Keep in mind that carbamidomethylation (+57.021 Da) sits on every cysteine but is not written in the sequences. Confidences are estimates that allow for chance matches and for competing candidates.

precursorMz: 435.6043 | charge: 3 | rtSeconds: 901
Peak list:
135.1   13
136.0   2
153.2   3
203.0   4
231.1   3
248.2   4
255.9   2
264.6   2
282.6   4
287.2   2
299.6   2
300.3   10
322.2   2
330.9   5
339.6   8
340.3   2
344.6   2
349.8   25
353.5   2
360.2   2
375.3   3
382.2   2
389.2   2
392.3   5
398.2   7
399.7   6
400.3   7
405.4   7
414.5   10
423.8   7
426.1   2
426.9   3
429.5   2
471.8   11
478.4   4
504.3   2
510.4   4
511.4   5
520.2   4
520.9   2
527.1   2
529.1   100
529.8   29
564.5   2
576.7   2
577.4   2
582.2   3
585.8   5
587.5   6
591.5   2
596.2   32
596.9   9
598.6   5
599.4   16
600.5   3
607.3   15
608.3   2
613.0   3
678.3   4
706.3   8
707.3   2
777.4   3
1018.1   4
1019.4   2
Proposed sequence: LRQLHGLLQAR 40%; or LFVGSIPKSKTK 5%
Matched peaks (first sequence): {"b_4+": 511.4, "y_10++": 596.2}

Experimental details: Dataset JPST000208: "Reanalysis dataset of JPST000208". Organism of origin: Homo sapiens. Experimental condition: material: cultured cells; health: colorectal cancer; mixed cell lines: SW480 (non-metastatic) and SW620 (metastatic). The proteins were cleaved with trypsin. The experiment used LTQ Orbitrap Velos as its mass spectrometer. Fragments were measured at unit resolution, so match them within 0.5 m/z.